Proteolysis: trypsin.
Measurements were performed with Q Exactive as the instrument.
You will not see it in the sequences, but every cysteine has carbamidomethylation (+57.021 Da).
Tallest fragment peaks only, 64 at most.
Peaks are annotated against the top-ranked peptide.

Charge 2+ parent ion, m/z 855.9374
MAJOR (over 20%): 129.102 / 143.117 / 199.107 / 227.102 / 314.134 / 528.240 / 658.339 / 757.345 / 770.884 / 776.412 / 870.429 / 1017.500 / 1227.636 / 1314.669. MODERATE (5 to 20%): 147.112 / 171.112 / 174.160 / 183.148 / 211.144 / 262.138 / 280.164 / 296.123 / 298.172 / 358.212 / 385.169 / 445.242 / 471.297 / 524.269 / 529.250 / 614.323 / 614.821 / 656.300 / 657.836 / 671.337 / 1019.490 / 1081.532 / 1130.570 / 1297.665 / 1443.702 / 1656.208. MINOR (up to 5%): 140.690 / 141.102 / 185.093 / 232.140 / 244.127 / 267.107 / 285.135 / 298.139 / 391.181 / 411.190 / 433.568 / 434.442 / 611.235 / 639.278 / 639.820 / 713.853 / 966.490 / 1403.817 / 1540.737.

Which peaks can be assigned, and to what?
y1: 147.112
y2: 262.138
y3: 391.181
y4: 528.240
y5: 656.300
y6: 757.345
y7: 870.429
y8: 1017.500
y9: 1130.570
y10: 1227.636
y10++: 614.323
y11: 1314.669
y11++: 657.836
y12: 1443.702
y13: 1540.737
y13++: 770.884
b2: 171.112
y1-H2O: 129.102
y2-H2O: 244.127
y5-NH3: 639.278
y12-NH3++: 713.853
a2: 143.117
internal-PL-CO: 183.148
internal-SP: 185.093
internal-PE-CO: 199.107
internal-PL: 211.144
internal-PE: 227.102
internal-HE: 267.107
internal-PES-H2O: 296.123
internal-APE: 298.139
internal-PES: 314.134
internal-PLF: 358.212
internal-APES: 385.169
internal-SPLF: 445.242
internal-PLFI: 471.297
internal-PESPL: 524.269
internal-PESPLF: 671.337
y10++ isotope: 614.821
y11++ isotope: 658.339

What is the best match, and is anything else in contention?
VAPESPLFITQHEDK
Assignment confidence: 0.99